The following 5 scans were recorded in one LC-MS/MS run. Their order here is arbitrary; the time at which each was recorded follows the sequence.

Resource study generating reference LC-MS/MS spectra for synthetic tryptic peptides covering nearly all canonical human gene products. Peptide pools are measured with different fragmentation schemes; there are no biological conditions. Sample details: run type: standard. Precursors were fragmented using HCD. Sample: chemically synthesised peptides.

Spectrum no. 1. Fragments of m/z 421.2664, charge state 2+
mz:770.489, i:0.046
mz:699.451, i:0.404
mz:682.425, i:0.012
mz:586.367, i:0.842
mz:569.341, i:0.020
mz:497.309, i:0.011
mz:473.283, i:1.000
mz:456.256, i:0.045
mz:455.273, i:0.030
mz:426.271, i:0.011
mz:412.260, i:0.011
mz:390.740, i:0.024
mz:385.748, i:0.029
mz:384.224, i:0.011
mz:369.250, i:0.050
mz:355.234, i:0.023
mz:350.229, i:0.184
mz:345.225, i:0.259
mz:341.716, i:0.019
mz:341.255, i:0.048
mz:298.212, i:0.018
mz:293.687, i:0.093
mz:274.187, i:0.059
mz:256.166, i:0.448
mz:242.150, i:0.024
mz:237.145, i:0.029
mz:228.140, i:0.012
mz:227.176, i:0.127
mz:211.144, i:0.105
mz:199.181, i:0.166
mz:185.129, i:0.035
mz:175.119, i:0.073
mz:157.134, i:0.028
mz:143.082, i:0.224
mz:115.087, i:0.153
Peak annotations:
| m/z | ion |
|---|---|
| 175.119 | y1 +R |
| 274.187 | y2 +V |
| 345.225 | y3 +A |
| 473.283 | y4 +Q |
| 237.145 | y4^2 |
| 586.367 | y5 +L |
| 293.687 | y5^2 |
| 699.451 | y6 +L |
| 350.229 | y6^2 |
| 770.489 | y7 +A |
| 385.748 | y7^2 |
| 143.082 | b2 +AA |
| 256.166 | b3 +L |
| 369.250 | b4 +L |
| 497.309 | b5 +Q |
| 455.273 | y4-H2O |
| 456.256 | y4-NH3 |
| 569.341 | y5-NH3 |
| 682.425 | y6-NH3 |
| 341.716 | y6-NH3^2 |
| 115.087 | a2 |
| 341.255 | a4 |
| 412.260 | precursor-H2O^2 |
| 157.134 | int. AL-CO |
| 185.129 | int. AL |
| 199.181 | int. LL-CO |
| 227.176 | int. LL |
| 242.150 | int. LQ |
| 298.212 | int. ALL |
| 355.234 | int. LLQ |
| 426.271 | int. ALLQ |
Peptide: AALLQAVR
Certainty: near certain, 99%
Eluted at 30.6 min

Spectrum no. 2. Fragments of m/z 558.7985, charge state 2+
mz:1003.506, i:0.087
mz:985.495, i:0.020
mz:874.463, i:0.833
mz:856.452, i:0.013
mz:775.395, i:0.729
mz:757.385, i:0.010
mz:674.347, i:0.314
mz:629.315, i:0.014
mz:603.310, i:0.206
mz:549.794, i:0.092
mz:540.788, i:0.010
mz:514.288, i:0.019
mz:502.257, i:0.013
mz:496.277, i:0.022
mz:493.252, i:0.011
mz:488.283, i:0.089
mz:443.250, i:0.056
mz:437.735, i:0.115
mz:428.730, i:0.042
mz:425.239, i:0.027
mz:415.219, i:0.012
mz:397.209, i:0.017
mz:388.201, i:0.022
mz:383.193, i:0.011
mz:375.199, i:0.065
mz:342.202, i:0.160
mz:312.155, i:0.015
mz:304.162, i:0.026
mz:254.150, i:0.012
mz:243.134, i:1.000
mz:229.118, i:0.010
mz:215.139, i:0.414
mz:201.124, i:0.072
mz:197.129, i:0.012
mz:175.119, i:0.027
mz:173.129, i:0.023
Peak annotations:
| m/z | ion |
|---|---|
| 175.119 | y1 +R |
| 304.162 | y2 +E |
| 375.199 | y3 +A |
| 488.283 | y4 +L |
| 603.310 | y5 +D |
| 674.347 | y6 +A |
| 775.395 | y7 +T |
| 388.201 | y7^2 |
| 874.463 | y8 +V |
| 437.735 | y8^2 |
| 1003.506 | y9 +E |
| 502.257 | y9^2 |
| 243.134 | b2 +LE |
| 342.202 | b3 +V |
| 443.250 | b4 +T |
| 514.288 | b5 +A |
| 629.315 | b6 +D |
| 757.385 | y7-H2O |
| 856.452 | y8-H2O |
| 428.730 | y8-H2O^2 |
| 985.495 | y9-H2O |
| 493.252 | y9-H2O^2 |
| 425.239 | b4-H2O |
| 496.277 | b5-H2O |
| 215.139 | a2 |
| 549.794 | precursor-H2O^2 |
| 173.129 | int. VT-CO |
| 201.124 | int. VT |
| 229.118 | int. EV |
Peptide: LEVTADLAER
Certainty: near certain, 99%
Eluted at 31.9 min

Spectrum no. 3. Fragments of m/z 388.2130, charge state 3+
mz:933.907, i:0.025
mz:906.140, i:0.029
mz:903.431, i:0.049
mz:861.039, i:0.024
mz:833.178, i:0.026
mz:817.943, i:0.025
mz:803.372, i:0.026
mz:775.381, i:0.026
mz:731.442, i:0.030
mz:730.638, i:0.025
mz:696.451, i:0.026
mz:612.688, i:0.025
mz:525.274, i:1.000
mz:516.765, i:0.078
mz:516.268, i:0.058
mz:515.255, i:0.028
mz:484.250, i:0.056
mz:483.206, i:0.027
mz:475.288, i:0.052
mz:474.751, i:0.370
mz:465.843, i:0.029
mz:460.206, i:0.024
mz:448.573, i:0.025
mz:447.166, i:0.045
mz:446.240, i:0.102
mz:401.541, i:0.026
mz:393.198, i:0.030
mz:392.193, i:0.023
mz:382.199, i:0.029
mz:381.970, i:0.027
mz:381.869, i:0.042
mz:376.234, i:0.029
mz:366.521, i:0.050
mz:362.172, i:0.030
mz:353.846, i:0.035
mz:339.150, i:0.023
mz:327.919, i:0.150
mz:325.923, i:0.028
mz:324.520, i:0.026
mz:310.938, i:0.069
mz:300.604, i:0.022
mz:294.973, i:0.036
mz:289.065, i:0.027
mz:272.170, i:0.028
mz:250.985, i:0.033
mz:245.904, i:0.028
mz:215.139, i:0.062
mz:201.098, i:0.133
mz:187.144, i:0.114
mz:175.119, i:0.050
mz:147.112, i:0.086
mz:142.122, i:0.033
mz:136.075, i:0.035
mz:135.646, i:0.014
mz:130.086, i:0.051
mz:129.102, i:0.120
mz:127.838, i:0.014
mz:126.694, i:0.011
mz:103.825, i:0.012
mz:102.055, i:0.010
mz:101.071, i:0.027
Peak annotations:
| m/z | ion |
|---|---|
| 147.112 | y1 +K |
| 475.288 | y4 +SLQ |
| 731.442 | y6 +QK |
| 446.240 | y7^2 +C[+57.0215] |
| 474.751 | y8^2 +G |
| 525.274 | y9^2 +T |
| 215.139 | b2 +IT |
| 775.381 | b7 |
| 129.102 | y1-H2O |
| 130.086 | y1-NH3 |
| 516.268 | y9-H2O^2 |
| 516.765 | y9-NH3^2 |
| 187.144 | a2 |
| 447.166 | int. TGC[+57.0215]Q |
| 101.071 | imm(Q) |
Peptide: ITGC[+57.0215]QKSLQK
Certainty: near certain, 99%
Eluted at 12.0 min

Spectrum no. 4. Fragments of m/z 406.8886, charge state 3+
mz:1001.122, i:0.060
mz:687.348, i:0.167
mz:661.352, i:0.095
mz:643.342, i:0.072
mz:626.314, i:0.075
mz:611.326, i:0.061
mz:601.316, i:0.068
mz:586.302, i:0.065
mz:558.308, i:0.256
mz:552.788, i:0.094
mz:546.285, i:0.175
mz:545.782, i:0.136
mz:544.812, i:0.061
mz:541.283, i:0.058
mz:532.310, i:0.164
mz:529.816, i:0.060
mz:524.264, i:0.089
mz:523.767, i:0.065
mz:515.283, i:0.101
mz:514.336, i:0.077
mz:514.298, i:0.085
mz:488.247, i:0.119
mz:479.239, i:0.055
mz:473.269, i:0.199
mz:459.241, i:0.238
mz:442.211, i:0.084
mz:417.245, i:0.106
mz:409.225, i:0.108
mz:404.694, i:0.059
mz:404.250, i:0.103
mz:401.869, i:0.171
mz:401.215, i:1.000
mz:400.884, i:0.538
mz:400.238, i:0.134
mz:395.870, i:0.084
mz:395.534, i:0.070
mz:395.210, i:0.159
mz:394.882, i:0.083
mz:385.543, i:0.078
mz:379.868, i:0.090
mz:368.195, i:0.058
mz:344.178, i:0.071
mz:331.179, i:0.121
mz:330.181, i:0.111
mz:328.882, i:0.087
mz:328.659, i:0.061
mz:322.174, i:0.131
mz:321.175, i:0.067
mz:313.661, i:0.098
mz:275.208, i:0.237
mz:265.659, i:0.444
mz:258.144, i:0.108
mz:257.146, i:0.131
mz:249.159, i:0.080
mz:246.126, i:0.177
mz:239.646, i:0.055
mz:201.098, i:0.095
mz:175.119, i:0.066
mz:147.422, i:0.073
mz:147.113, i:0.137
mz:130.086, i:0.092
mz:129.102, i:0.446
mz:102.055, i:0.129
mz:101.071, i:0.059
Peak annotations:
| m/z | ion |
|---|---|
| 147.113 | y1 +K |
| 275.208 | y2 +K |
| 404.250 | y3 +E |
| 532.310 | y4 +Q |
| 661.352 | y5 +E |
| 331.179 | y5^2 |
| 409.225 | y7^2 +GV |
| 473.269 | y8^2 +K |
| 529.816 | y9^2 +L |
| 459.241 | b4 |
| 558.308 | b5 +V |
| 687.348 | b6 +E |
| 344.178 | b6^2 |
| 129.102 | y1-H2O |
| 130.086 | y1-NH3 |
| 514.298 | y4-H2O |
| 515.283 | y4-NH3 |
| 258.144 | y4-NH3^2 |
| 643.342 | y5-H2O |
| 322.174 | y5-H2O^2 |
| 442.211 | b4-NH3 |
| 541.283 | b5-NH3 |
| 246.126 | a2 |
| 400.884 | precursor-H2O^3 |
| 401.215 | precursor-NH3^3 |
| 101.071 | imm(Q) |
| 102.055 | imm(E) |
Peptide: C[+57.0215]LKGVEQEKK
Certainty: near certain, 99%
Eluted at 13.1 min

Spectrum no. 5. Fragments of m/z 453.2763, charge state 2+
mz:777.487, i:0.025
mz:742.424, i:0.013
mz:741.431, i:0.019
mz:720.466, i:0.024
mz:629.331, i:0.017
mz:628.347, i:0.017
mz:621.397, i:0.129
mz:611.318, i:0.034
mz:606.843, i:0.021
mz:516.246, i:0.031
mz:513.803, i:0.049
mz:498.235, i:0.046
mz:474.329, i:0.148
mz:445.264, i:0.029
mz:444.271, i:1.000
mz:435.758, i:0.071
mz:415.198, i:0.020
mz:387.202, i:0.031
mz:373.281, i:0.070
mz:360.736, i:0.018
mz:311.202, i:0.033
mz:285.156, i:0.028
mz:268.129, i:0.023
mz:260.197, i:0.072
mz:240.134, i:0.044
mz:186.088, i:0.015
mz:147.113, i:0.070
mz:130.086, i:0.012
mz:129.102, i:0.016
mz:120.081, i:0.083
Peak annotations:
| m/z | ion |
|---|---|
| 147.113 | y1 +K |
| 260.197 | y2 +L |
| 373.281 | y3 +L |
| 474.329 | y4 +T |
| 621.397 | y5 +F |
| 311.202 | y5^2 |
| 720.466 | y6 +V |
| 360.736 | y6^2 |
| 777.487 | y7 +G |
| 186.088 | b2 +QG |
| 285.156 | b3 +V |
| 129.102 | y1-H2O |
| 130.086 | y1-NH3 |
| 268.129 | b3-NH3 |
| 415.198 | b4-NH3 |
| 516.246 | b5-NH3 |
| 628.347 | b6-H2O |
| 629.331 | b6-NH3 |
| 741.431 | b7-H2O |
| 444.271 | precursor-H2O^2 |
| 120.081 | imm(F) |
Peptide: QGVFTLLK
Certainty: near certain, 99%
Eluted at 44.7 min